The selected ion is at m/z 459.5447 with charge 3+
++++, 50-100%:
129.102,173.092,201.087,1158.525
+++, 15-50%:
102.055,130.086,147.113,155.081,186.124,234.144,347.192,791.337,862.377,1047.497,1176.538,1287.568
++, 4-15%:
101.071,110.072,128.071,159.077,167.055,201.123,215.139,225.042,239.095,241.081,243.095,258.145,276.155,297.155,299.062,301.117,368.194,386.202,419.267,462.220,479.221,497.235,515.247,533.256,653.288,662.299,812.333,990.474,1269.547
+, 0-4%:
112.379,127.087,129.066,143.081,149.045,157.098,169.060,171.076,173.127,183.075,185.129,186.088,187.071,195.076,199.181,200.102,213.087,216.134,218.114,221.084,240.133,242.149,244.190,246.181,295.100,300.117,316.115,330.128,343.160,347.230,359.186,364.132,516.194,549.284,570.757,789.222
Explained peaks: 147.113 -> y1, 276.155 -> y2, 347.192 -> y3, 462.220 -> y4, 533.256 -> y5, 662.299 -> y6, 791.337 -> y7, 862.377 -> y8, 990.474 -> y9, 1047.497 -> y10, 1176.538 -> y11, 653.288 -> y12++, 201.087 -> b2, 330.128 -> b3, 515.247 -> b5, 129.102 -> y1-H2O, 130.086 -> y1-NH3, 258.145 -> y2-H2O, 1158.525 -> y11-H2O, 1287.568 -> y12-H2O, 183.075 -> b2-H2O, 497.235 -> b5-H2O, 173.092 -> a2, 159.077 -> internal-EG-CO, 169.060 -> internal-EG-H2O, 186.124 -> internal-GK, 187.071 -> internal-EG, 316.115 -> internal-EEG, 386.202 -> internal-EGKA, 102.055 -> immonium E
Sequences that fit:
  AEEGKAEEADAEK (confidence 0.99)
PTMs: none
Elemental formula: C55H89N15O26
Monoisotopic mass: 1375.6103 Da
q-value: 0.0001
Measured neutral mass: 1375.612 Da
Order taken from the database: none

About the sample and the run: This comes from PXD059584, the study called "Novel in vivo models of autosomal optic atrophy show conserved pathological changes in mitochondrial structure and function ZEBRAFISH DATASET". Material from Danio rerio was analysed. The sample: material: larval heads. Enzyme: trypsin. The peptides were measured on Q Exactive. Where isotope peaks gave a fragment's charge, it was converted to its singly charged m/z.